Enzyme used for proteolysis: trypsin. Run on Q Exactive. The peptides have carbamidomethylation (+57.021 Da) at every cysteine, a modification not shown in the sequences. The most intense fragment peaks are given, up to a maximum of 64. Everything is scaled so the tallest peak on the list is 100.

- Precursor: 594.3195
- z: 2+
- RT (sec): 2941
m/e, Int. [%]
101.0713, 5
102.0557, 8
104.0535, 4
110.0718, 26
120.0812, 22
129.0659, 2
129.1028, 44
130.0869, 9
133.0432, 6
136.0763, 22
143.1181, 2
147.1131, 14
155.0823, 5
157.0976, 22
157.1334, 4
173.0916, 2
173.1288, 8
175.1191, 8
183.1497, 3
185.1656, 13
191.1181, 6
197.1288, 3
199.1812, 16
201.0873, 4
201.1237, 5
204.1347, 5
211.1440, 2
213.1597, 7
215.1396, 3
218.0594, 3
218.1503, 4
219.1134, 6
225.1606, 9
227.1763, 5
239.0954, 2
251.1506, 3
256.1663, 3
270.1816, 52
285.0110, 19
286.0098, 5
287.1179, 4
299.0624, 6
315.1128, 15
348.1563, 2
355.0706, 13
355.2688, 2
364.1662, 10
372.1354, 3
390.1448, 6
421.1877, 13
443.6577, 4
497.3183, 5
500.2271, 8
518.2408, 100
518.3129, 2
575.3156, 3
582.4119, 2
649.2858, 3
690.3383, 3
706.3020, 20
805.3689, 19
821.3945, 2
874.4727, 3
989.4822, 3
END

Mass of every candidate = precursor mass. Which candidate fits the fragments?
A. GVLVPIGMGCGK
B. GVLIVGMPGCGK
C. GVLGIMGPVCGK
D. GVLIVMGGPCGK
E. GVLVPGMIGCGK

The peptide is GVLIVGMPGCGK (B). Matches (b and y ions) = 6 for A, 10 for B, 5 for C, 8 for D and 6 for E.

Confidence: high
Labelled peaks: y1 = 147.1131 | y2 = 204.1347 | y3 = 364.1662 | y4 = 421.1877 | y5 = 518.2408 | y6 = 649.2858 | y7 = 706.3020 | y8 = 805.3689 | b2 = 157.0976 | b3 = 270.1816 | y1-NH3 = 130.0869 | a2 = 129.1028 | int PG = 155.0823 | int VL-CO = 185.1656 | int LI-CO = 199.1812 | int VL = 213.1597 | int GC = 218.0594 | int LI = 227.1763 | int PGC = 315.1128 | int PGCG = 372.1354 | imm. M = 104.0535 | imm. C(cam) = 133.0432